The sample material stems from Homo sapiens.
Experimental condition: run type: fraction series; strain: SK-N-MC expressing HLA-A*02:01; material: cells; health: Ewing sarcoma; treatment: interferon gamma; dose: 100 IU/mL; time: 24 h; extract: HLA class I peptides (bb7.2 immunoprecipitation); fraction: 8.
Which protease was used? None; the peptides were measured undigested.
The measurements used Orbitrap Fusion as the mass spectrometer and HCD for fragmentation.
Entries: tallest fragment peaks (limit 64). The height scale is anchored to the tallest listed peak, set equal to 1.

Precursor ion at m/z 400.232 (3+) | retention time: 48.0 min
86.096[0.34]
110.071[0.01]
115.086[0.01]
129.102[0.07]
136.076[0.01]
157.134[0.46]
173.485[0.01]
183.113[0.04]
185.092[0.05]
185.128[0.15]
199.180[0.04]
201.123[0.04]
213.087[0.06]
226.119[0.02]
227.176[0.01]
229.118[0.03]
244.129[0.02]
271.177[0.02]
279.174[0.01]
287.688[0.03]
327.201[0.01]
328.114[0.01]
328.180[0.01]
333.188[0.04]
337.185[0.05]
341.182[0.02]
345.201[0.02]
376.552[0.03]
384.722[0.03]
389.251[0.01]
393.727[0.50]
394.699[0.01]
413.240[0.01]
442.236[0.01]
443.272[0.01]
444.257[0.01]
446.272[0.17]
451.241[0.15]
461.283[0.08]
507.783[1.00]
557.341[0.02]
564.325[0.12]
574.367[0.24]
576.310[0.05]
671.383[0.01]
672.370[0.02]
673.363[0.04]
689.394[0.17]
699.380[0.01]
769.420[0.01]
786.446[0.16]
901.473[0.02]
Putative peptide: ALLDPDKGTRL
ID confidence: 99%
Alternatives: none close
Molecular formula: C52H91N15O17 | Monoisotopic mass: 1197.6717 Da | Backbone bonds with an ion: 8 of 10 | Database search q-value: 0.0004 | Protein: Protein DOP1B (DOP1B, Q9Y3R5) | Position in protein: 919-929 | Order not fixed by the main ion series: T9-L11
Identified fragments:
86.096	immonium L/I
157.134	a2+
185.092	internal-DP-CO
185.128	b2+
199.180	internal-LL-CO
201.123	internal-LD-CO
213.087	internal-DP
227.176	internal-LL
229.118	internal-LD
244.129	internal-DK
271.177	y2-NH3+
279.174	y5-NH3++
287.688	y5++
328.114	internal-DPD
341.182	internal-PDK
345.201	y6++
376.552	y10+++
384.722	y7-H2O++
389.251	y3+
393.727	y7++
413.240	b4+
442.236	y8-H2O++
443.272	internal-KGTR
446.272	y4+
451.241	y8++
507.783	y9++
557.341	y5-NH3+
564.325	y10++
574.367	y5+
671.383	y6-H2O+
672.370	y6-NH3+
689.394	y6+
769.420	y7-NH3+
786.446	y7+
901.473	y8+